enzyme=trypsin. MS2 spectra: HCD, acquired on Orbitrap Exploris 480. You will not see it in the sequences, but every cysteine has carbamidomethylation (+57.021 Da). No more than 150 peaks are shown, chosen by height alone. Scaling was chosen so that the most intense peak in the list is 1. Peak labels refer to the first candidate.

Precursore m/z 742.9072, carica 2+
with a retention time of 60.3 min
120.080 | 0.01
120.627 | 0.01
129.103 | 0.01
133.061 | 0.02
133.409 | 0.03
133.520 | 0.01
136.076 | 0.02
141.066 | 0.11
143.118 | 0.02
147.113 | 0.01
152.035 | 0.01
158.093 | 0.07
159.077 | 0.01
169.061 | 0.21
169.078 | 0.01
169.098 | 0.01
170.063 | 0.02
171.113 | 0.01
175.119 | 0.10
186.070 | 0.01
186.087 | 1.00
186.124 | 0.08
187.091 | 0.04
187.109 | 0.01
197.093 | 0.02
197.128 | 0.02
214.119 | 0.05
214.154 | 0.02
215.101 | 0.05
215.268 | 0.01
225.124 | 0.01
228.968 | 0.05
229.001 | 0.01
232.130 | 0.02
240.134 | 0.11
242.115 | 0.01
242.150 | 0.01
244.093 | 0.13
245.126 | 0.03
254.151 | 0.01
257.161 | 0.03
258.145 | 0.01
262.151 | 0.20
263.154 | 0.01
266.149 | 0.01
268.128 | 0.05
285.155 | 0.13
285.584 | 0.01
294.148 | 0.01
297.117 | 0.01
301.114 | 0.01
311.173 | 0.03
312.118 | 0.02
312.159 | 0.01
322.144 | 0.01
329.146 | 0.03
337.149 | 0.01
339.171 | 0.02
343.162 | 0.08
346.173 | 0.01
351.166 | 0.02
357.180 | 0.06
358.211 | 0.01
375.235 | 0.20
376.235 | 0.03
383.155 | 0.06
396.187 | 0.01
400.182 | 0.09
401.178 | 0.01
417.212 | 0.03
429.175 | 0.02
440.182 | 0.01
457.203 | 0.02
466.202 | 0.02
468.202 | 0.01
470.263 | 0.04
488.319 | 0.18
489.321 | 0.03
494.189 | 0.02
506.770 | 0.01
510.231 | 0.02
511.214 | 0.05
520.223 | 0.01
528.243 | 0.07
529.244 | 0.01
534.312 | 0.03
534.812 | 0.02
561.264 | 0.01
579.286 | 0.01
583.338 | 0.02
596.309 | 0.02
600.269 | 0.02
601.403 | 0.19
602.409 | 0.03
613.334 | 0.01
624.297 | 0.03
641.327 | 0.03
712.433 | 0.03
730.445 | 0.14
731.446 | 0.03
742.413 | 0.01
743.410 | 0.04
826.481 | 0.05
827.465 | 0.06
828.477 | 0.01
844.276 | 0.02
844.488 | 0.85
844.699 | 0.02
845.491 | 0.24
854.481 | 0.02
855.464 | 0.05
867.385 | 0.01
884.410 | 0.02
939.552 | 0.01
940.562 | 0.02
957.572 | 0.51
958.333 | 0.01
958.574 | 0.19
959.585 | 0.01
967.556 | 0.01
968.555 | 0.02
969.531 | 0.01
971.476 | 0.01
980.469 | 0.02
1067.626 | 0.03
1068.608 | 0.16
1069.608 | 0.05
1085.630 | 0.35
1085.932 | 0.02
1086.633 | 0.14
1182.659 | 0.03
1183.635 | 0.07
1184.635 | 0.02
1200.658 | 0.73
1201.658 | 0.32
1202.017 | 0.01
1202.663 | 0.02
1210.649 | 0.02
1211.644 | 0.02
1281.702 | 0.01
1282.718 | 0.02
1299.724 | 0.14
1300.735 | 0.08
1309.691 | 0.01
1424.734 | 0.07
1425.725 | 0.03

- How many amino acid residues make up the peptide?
  13 residues long.

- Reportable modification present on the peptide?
  The answer is no.

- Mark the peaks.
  [(186.09, "b2"), (844.49, "y7"), (1200.66, "y10"), (957.57, "y8"), (1085.63, "y9"), (1201.66, "y10 isotope"), (845.49, "y7 isotope"), (169.06, "b2-NH3"), (262.15, "y2"), (375.24, "y3"), (958.57, "y8 isotope"), (601.40, "y5"), (488.32, "y4"), (1068.61, "y9-NH3"), (730.45, "y6"), (1299.72, "y11"), (1086.63, "y9 isotope"), (244.09, "int. DQ"), (285.16, "b3"), (175.12, "y1"), (400.18, "b4"), (1300.74, "y11 isotope"), (186.12, "int. NV-CO"), (343.16, "int. VDQ"), (158.09, "a2"), (1183.64, "y10-NH3"), (528.24, "b5"), (383.16, "b4-NH3"), (827.47, "y7-NH3"), (214.12, "int. NV"), (511.21, "b5-NH3"), (826.48, "y7-H2O"), (1069.61, "y9-NH3 isotope"), (268.13, "b3-NH3"), (215.10, "int. VD"), (187.09, "b2 isotope"), (470.26, "int. INEL"), (1067.63, "y9-H2O"), (329.15, "int. NVD"), (534.31, "y9-H2O++"), (641.33, "b6"), (489.32, "y4 isotope"), (624.30, "b6-NH3"), (731.45, "y6 isotope"), (602.41, "y5 isotope"), (376.24, "y3 isotope"), (712.43, "y6-H2O"), (257.16, "a3"), (245.13, "y2-NH3"), (1184.64, "y10-NH3 isotope"), (884.41, "b8"), (214.15, "int. QI-CO"), (1202.66, "y10 2nd isotope"), (457.20, "int. NVDQ"), (510.23, "b5-H2O"), (980.47, "b9-NH3"), (534.81, "y9-H2O++ isotope"), (170.06, "b2-NH3 isotope"), (529.24, "b5 isotope"), (613.33, "a6"), (263.15, "y2 isotope"), (187.11, "int. VD-CO"), (358.21, "y3-NH3"), (959.59, "y8 2nd isotope"), (867.39, "b8-NH3"), (242.15, "int. QI")]

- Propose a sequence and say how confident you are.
  ANVDQINELLLSR
Certainty: firm, 99%